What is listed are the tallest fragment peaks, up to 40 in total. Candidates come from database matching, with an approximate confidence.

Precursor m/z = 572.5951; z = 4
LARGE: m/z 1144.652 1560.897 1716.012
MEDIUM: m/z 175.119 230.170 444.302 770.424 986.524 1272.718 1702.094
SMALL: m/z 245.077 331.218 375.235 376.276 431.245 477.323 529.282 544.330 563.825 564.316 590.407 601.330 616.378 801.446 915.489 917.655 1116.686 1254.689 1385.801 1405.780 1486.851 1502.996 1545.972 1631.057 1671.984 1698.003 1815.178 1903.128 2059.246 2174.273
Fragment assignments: y1 at 376.276 | y4 at 917.655 | y7 at 1502.996 | y8 at 1631.057 | y9 at 1702.094 | y10 at 1815.178 | y12 at 2059.246 | y13 at 2174.273 | intact tag at 230.170
Leading candidate: LDDEIAQK[+229.1629]NNALK[+229.1629]K[+229.1629]
Estimated probability: 90%
PTMs: a TMT 6/10/11-plex tag on K8, a TMT 6/10/11-plex tag on K13 and a TMT 6/10/11-plex tag on K14 | Formula: C92[13C]12H178N23[15N]3O30 | Share of listed intensity explained: 12% | Bond coverage: 8 of 13 | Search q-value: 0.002 | Organism: Homo sapiens | Neutral mass: 2286.351 Da

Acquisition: Taxon: Homo sapiens. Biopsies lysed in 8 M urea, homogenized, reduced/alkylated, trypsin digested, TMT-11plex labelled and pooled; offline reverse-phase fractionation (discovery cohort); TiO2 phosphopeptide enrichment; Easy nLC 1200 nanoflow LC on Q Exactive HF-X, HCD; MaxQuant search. Enzyme: trypsin. Spectra from Q Exactive HF-X. Fragment peaks have been charge-reduced to 1+ wherever their charge could be determined.